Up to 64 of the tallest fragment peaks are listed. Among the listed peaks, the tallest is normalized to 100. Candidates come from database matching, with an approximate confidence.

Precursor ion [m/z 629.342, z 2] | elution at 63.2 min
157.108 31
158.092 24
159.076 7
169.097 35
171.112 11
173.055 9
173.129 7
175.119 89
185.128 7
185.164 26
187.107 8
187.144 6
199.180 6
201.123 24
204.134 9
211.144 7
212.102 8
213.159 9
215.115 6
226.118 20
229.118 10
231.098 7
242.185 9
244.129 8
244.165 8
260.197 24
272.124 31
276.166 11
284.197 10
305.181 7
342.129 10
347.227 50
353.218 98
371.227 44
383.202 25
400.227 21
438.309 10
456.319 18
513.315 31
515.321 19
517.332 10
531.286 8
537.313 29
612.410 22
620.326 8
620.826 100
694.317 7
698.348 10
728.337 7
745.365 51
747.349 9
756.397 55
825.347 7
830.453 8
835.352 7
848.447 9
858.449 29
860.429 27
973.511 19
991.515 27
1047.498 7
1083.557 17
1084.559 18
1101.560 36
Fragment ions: y1 +R at 175.119, y4 +PAG at 400.227, y5 +L at 513.315, y8 +SME at 860.429, y9 +L at 973.511, y10 +Q at 1101.560, b6 at 745.365, b7 +L at 858.449, b10 +PAG at 1083.557, y1-18 at 157.108, y1-17 at 158.092, y2-17 at 215.115, y4-17 at 383.202, b6-17 at 728.337, a7 at 830.453, parent-17^2 at 620.826, int(PAG) at 226.118, b10+i at 1084.559
First choice: RQLSMELPAGR, confident, 99%
Modified residues: none; Calculated mass: 1256.6659 Da; Bond coverage: 6 of 10; From protein: DUF4139 domain-containing protein (SPO3713, Q5LM51); Protein's organism: Ruegeria pomeroyi; Observed mass: 1256.669 Da; Order not shown by the fragments: S4-E6, P8-G10

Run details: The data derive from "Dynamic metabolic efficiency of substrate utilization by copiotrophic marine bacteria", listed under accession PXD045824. Species listed for the study: Alteromonas macleodii and Ruegeria pomeroyi DSS-3. Experimental condition: strain: DSS-3; material: cells; medium: acetate. Enzymatic digestion was performed using trypsin. Instrument | Orbitrap Fusion.